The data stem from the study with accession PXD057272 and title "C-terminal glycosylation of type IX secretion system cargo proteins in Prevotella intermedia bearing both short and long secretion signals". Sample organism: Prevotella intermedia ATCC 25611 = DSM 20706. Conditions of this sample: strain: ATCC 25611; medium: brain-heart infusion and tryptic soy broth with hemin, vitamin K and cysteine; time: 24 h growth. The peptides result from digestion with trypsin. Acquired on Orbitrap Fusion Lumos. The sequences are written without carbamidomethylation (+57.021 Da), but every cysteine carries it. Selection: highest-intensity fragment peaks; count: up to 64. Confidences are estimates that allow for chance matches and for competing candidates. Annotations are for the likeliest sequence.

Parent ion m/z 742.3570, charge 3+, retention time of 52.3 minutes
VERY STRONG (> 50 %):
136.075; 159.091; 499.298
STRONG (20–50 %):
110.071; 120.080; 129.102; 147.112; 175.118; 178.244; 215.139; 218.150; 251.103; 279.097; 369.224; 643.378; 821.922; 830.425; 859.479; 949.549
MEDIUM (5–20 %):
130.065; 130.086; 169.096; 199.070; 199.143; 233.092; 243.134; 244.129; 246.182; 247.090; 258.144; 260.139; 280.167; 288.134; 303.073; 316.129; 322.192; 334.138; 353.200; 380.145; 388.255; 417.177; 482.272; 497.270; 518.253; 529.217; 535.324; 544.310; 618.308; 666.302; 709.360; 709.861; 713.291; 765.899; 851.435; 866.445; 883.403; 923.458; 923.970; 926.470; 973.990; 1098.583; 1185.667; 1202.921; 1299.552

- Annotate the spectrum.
  147.112: y1 +K; 218.150: y2 +A; 388.255: y4 +GI; 535.324: y5 +F; 949.549: y9; 709.360: y13(2+); 765.899: y14(2+) +L; 830.425: y15(2+) +E; 923.458: y16(2+) +W; 973.990: y17(2+) +T; 279.097: b2 +YD; 380.145: b3 +T; 129.102: y1-H2O; 130.086: y1-NH3; 251.103: a2; 215.139: internal LT; 243.134: internal EL; 260.139: internal TW-CO; 288.134: internal TW; 316.129: internal WE; 417.177: internal TWE; 110.071: immonium H; 120.080: immonium F; 136.075: immonium Y; 159.091: immonium W

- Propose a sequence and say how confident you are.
  YDTWELTDDHGMLIFGIAK
Estimated probability: 99%

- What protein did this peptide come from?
  Aminopeptidase (CTM62_00280, A0A2D3L420), residues 328 to 346 (not unique: other genes encoding it, 5).

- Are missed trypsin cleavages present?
  No site was missed.

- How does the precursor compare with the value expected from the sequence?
  The computed m/z is 742.3576; the error is therefore -0.8 ppm.

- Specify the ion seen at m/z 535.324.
  At m/z 535.324: y5, corresponding to the last 5 residues (FGIAK), charge 1+.